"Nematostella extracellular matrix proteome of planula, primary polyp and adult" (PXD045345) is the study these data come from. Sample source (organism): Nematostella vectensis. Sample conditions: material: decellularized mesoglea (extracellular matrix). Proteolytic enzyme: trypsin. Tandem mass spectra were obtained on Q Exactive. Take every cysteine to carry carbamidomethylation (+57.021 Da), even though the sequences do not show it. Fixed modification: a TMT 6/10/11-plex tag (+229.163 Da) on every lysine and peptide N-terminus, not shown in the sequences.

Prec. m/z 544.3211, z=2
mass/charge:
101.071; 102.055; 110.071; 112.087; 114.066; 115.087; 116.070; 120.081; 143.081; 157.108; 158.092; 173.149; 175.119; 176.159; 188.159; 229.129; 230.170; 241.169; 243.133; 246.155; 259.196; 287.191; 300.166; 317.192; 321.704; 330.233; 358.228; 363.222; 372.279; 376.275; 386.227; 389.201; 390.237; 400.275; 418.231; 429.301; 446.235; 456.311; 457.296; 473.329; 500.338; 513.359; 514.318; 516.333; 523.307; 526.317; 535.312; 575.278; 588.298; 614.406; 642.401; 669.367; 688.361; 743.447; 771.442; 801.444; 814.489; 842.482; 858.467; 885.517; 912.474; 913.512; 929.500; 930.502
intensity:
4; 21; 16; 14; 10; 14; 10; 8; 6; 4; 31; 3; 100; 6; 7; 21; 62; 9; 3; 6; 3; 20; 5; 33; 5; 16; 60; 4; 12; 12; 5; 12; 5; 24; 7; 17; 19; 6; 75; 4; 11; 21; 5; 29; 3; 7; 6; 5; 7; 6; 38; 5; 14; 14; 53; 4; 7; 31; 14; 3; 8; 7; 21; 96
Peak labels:
102.055	imm. E
112.087	imm. R-NH3
115.087	int AA-CO
143.081	int AA
157.108	y1-H2O
158.092	y1-NH3
175.119	y1
229.129	y2-NH3
230.170	tag ion
243.133	int LE
246.155	y2
259.196	a1
287.191	b1
300.166	y3-NH3
317.192	y3
372.279	a2
400.275	b2
446.235	y4
513.359	b3
535.312	precursor-H2O^2
575.278	y5
614.406	a4
642.401	b4
688.361	y6
743.447	a5
771.442	b5
801.444	y7
814.489	a6
842.482	b6
885.517	a7
913.512	b7
Best match: GILEEAAR (almost certain)
Formula: C44[13C]4H83N12[15N]O15; Monoisotopic mass: 1086.6236 Da; Precursor error: +3.7 ppm; Matched intensity: 55%; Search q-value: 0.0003; From protein: Retinol dehydrogenase 8-like (NEMVEDRAFT_v1g91483, A7RSA6); Organism: Nematostella vectensis; Order taken from the database: none